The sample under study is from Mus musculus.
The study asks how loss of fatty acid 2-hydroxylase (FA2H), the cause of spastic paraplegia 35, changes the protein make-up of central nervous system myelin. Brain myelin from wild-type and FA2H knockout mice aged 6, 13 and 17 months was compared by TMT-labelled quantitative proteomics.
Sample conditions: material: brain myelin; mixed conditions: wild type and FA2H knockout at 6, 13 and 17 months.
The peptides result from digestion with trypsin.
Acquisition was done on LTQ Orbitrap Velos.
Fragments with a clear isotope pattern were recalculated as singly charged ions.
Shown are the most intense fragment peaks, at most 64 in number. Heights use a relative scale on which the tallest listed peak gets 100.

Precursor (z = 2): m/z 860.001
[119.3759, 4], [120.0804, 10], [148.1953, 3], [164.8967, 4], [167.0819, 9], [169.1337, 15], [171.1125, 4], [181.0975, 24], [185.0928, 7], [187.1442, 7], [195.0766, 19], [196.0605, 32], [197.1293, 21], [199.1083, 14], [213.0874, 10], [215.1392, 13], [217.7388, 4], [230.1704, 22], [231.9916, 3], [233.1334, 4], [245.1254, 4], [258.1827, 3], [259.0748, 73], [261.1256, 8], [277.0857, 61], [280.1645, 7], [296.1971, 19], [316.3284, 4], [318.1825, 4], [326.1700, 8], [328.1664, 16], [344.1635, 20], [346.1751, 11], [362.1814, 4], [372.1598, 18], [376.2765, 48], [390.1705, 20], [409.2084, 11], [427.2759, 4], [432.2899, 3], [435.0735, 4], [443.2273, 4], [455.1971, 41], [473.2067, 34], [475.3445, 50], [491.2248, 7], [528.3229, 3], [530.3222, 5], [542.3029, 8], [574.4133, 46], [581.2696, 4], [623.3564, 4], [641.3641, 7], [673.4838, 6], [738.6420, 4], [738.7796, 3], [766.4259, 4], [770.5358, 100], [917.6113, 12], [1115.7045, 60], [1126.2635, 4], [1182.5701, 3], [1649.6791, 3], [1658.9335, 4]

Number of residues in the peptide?
The peptide has 13 residues.

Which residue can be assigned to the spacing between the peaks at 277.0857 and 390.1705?
Between the peaks lies a gap of 113.0848, matching leucine or isoleucine (L/I), for which the residue mass is 113.0841.

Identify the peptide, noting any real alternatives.
EM[+15.9949]LTLPTFPVVVK[+229.1629] [confident, 99%]

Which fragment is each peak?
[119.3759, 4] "?", [120.0804, 10] "Imm-F", [148.1953, 3] "?", [164.8967, 4] "?", [167.0819, 9] "?", [169.1337, 15] "internal PV-CO", [171.1125, 4] "internal PT-CO", [181.0975, 24] "internal PT-H2O", [185.0928, 7] "?", [187.1442, 7] "internal LT-CO", [195.0766, 19] "?", [196.0605, 32] "?", [197.1293, 21] "internal PV", [199.1083, 14] "internal PT", [213.0874, 10] "b2-CH4SO", [215.1392, 13] "internal LT", [217.7388, 4] "?", [230.1704, 22] "tag ion", [231.9916, 3] "?", [233.1334, 4] "internal M[+15.9949]L-CO", [245.1254, 4] "?", [258.1827, 3] "?", [259.0748, 73] "b2-H2O", [261.1256, 8] "internal M[+15.9949]L", [277.0857, 61] "b2", [280.1645, 7] "?", [296.1971, 19] "internal PVV", [316.3284, 4] "?", [318.1825, 4] "?", [326.1700, 8] "b3-CH4SO", [328.1664, 16] "internal PTF-H2O", [344.1635, 20] "?", [346.1751, 11] "internal PTF", [362.1814, 4] "?", [372.1598, 18] "b3-H2O", [376.2765, 48] "y1", [390.1705, 20] "b3", [409.2084, 11] "?", [427.2759, 4] "?", [432.2899, 3] "?", [435.0735, 4] "?", [443.2273, 4] "internal PTFP", [455.1971, 41] "?", [473.2067, 34] "b4-H2O", [475.3445, 50] "y2", [491.2248, 7] "?", [528.3229, 3] "?", [530.3222, 5] "?", [542.3029, 8] "?", [574.4133, 46] "y3", [581.2696, 4] "?", [623.3564, 4] "?", [641.3641, 7] "internal PTFPVV", [673.4838, 6] "y4", [738.6420, 4] "?", [738.7796, 3] "?", [766.4259, 4] "?", [770.5358, 100] "y5", [917.6113, 12] "y6", [1115.7045, 60] "y8", [1126.2635, 4] "?", [1182.5701, 3] "?", [1649.6791, 3] "?", [1658.9335, 4] "?"

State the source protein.
Synapsin-2 (Syn2, Q64332), residues 258 to 270.

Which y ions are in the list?
y1, y2, y3, y4, y5, y6 and y8.

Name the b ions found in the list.
b2 and b3.